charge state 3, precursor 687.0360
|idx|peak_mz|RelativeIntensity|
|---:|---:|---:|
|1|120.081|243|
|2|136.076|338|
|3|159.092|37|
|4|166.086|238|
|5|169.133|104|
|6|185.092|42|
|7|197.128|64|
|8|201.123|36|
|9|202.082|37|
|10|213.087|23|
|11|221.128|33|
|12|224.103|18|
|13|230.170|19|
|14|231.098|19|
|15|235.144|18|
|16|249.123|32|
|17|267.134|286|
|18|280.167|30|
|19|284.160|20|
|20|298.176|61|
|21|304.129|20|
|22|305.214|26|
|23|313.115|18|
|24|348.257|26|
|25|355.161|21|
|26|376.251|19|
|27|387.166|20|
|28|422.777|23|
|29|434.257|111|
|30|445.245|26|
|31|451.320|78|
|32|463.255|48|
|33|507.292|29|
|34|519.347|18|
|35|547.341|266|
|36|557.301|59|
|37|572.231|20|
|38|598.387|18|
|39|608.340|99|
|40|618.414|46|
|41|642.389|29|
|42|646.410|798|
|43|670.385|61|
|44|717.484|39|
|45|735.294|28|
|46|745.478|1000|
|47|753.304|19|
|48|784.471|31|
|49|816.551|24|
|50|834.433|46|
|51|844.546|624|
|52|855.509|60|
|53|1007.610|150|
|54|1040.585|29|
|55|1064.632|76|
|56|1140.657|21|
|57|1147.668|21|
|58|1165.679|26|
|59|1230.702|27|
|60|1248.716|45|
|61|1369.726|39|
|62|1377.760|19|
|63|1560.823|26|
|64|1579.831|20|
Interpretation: [TMTpro]-ELVVVYGTTENSPVTF
P(correct): 99%
Not ruled out: -
Chemical formula: C88[13C]7H148N18[15N]2O30
Monoisotopic mass: 2058.0846 Da
Cleavages seen: 11 of 15
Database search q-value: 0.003
Observed mass: 2058.086 Da
Peptide ends: one end was not made by the enzyme
What each peak is: {"imm. F": 120.081, "imm. Y": 136.076, "y1+": 166.086, "PV-CO internal": 169.133, "SP internal": 185.092, "PV internal": 197.128, "VT internal": 201.123, "NS internal": 202.082, "TE-H2O internal": 213.087, "TE internal": 231.098, "y2-H2O+": 249.123, "y2+": 267.134, "PVT-H2O internal": 280.167, "SPV internal": 284.160, "PVT internal": 298.176, "whole tag": 305.214, "b1+": 434.257, "y4-H2O+": 445.245, "y4+": 463.255, "a2+": 519.347, "b2+": 547.341, "a3+": 618.414, "b3+": 646.410, "a4+": 717.484, "b4+": 745.478, "a5+": 816.551, "b5+": 844.546, "b6+": 1007.610, "b7+": 1064.632, "b8-H2O+": 1147.668, "b8+": 1165.679, "b9-H2O+": 1248.716, "b10-H2O+": 1377.760, "b12-NH3+": 1579.831}

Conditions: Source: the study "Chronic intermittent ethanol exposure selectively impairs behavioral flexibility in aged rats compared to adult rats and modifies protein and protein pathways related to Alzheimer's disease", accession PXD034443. The sample material stems from Rattus norvegicus. Recorded for this sample: material: hippocampus; time: young adult (8 weeks old at start); tmt mix: ethanol gavage and water gavage rats; fraction: 23. Enzyme used for proteolysis: trypsin. Instrument: Q Exactive HF.